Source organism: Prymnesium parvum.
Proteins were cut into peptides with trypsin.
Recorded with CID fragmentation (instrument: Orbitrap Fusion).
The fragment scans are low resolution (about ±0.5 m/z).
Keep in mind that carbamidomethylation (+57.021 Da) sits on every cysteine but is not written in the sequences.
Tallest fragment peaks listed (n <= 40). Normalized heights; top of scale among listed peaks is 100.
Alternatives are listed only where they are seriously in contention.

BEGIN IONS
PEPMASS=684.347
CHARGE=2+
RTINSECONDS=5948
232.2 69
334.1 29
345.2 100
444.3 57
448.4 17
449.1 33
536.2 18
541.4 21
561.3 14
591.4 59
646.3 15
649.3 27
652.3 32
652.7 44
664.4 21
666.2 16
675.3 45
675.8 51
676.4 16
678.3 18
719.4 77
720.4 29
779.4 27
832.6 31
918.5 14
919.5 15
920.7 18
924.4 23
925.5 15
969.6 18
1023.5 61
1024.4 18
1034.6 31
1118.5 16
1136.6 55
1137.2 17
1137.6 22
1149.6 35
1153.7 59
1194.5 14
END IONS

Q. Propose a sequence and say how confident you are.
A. FADDSIQFVLGR
Match probability: 0.99
Lower-ranked matches: none in contention

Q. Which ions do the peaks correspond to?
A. y2 = 232.2, b3 = 334.1, y3 = 345.2, y4 = 444.3, b4 = 449.1, b5 = 536.2, y5 = 591.4, b6 = 649.3, prec-H2O^2+ = 675.8, y6 = 719.4, y6 isotope = 720.4, y7 = 832.6, y8 = 919.5, b8 = 924.4, b8 isotope = 925.5, b9 = 1023.5, b9 isotope = 1024.4, y9 = 1034.6, b10-H2O = 1118.5, b10 = 1136.6, y10 = 1149.6

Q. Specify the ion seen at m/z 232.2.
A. The ion at m/z 232.2 is y2, corresponding to the last 2 residues (GR), charge 1+.